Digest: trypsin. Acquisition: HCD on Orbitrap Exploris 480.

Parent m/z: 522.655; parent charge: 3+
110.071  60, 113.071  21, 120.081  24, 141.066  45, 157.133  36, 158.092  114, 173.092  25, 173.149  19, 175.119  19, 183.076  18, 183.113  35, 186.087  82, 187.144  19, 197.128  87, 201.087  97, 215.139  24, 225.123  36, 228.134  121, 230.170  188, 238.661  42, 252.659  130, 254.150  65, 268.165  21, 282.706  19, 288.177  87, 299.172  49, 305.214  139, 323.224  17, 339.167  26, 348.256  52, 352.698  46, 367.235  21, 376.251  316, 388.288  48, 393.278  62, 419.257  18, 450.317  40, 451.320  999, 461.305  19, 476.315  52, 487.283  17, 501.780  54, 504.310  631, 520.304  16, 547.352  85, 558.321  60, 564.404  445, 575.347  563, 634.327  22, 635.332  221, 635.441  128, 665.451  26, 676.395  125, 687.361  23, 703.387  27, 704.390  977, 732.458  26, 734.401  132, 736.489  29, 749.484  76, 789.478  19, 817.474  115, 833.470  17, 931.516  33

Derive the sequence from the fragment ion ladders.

The precursor sits at m/z 522.655 with charge 3+, so the neutral mass is 1564.943 Da.

y ions read from the C-terminal end; the starting point is water plus a proton (19.018):
y1 451.320: +432.302 = K(+304.21)
y2 564.404: +113.084 = L/I
y3 635.441: +71.037 = A
y4 749.484: +114.043 = N
Last y -> MH+ (whole peptide): 816.47 = a gap (residues unknown)

Here is the b series, read from the N-terminus and starting from a proton (1.007):
b1 376.251: +375.244 = A with the terminal +304.21
b2 504.310: +128.059 = Q
b3 575.347: +71.037 = A
b4 704.390: +129.043 = E
b5 817.474: +113.084 = L/I
b6 931.516: +114.042 = N
Between the last b ion and the whole peptide (MH+ - H2O): 616.42 = a gap (residues unknown)

The peptide assignment is (tmtpro)-AQAELNALK(tmtpro), for which the calculated mass is 1564.943 Da. Telling L from I takes more than these masses.

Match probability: 99%
Labelled peaks:
y1+	451.320
b4+	704.390
b2+	504.310
b3+	575.347
y2+	564.404
b1+	376.251
cleaved tag	305.214
y3+	635.441
a4+	676.395
int(LN)	228.134
b5+	817.474
int(NA-CO)	158.092
int(AE)	201.087
a3+	547.352
int(NA)	186.087
y4+	749.484
b3-NH3+	558.321
a2+	476.315
a1+	348.256
int(LNA)	299.172
b6+	931.516
y4-NH3+	732.458
int(AE-CO)	173.092
b4-NH3+	687.361
a5+	789.478
y2++	282.706
int(AE-H2O)	183.076
b2-NH3+	487.283